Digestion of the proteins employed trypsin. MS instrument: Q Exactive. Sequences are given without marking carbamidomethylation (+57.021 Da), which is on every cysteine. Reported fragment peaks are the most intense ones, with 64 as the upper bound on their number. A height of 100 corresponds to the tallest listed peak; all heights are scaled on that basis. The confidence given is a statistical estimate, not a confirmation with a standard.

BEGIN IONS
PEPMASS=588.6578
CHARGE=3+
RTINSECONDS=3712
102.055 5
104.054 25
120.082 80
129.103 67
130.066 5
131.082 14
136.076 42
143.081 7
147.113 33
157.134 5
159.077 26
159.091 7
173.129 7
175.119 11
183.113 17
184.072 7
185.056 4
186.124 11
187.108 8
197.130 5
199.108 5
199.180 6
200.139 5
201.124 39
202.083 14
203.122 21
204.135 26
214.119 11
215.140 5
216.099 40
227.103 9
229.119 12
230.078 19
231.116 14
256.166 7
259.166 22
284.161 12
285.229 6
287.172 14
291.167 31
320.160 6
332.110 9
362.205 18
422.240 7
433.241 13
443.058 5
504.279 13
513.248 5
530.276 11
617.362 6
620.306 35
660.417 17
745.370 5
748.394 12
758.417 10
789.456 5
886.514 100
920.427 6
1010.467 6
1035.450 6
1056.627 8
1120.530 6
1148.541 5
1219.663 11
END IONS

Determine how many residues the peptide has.
Peptide length = 16 residues.

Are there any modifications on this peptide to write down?
No.

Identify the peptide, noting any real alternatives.
TGGVMVYGIPEFRLPK (high)

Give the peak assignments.
- 102.055: imm E
- 104.054: imm M
- 120.082: imm F
- 129.103: y1-H2O
- 131.082: a2
- 136.076: imm Y
- 147.113: y1
- 159.077: b2
- 214.119: internal GGV
- 216.099: b3
- 320.160: internal VYG
- 660.417: y5
- 789.456: y6
- 886.514: y7
- 1056.627: y9
- 1219.663: y10
Further peaks fit a co-eluting peptide: IDISDRDWFIAAASGK [z=3] - y2 204.135, b2 229.119, y3 291.167, y4 362.205, y5 433.241, y6 504.279, y7 617.362, b9 1148.541